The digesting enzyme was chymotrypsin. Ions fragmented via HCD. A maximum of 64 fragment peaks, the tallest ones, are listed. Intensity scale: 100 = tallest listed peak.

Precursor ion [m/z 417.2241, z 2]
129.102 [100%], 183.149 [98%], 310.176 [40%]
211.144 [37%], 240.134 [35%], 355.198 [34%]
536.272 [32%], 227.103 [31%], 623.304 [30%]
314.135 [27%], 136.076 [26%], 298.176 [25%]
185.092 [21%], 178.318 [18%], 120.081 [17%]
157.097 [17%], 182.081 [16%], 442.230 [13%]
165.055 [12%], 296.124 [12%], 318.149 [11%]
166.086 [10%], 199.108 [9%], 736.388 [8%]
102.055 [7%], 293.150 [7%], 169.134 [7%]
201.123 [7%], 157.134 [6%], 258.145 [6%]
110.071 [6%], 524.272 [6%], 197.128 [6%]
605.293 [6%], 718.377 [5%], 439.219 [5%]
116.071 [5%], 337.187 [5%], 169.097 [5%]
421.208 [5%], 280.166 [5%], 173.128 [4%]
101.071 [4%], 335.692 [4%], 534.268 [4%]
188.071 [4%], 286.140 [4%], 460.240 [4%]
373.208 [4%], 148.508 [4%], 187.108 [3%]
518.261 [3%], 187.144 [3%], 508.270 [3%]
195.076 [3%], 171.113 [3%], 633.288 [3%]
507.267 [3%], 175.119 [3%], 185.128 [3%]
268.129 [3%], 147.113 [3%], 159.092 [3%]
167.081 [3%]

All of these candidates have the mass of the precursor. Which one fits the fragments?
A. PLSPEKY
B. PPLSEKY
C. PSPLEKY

A fits best. Matches among the b and y ions: 9 for A, 5 for B and 6 for C.

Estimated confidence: 99%
Fragment assignments: 182.081 y1 +Y; 310.176 y2 +K; 439.219 y3 +E; 536.272 y4 +P; 623.304 y5 +S; 736.388 y6 +L; 211.144 b2 +PL; 298.176 b3 +S; 524.272 b5 +PE; 293.150 y2-NH3; 421.208 y3-H2O; 518.261 y4-H2O; 605.293 y5-H2O; 718.377 y6-H2O; 280.166 b3-H2O; 183.149 a2; 157.097 int. SP-CO; 167.081 int. SP-H2O; 173.128 int. LS-CO; 185.092 int. SP; 199.108 int. PE-CO; 201.123 int. LS; 227.103 int. PE; 240.134 int. EK-H2O; 258.145 int. EK; 296.124 int. SPE-H2O; 314.135 int. SPE; 337.187 int. PEK-H2O; 355.198 int. PEK; 442.230 int. SPEK; 102.055 E immonium; 136.076 Y immonium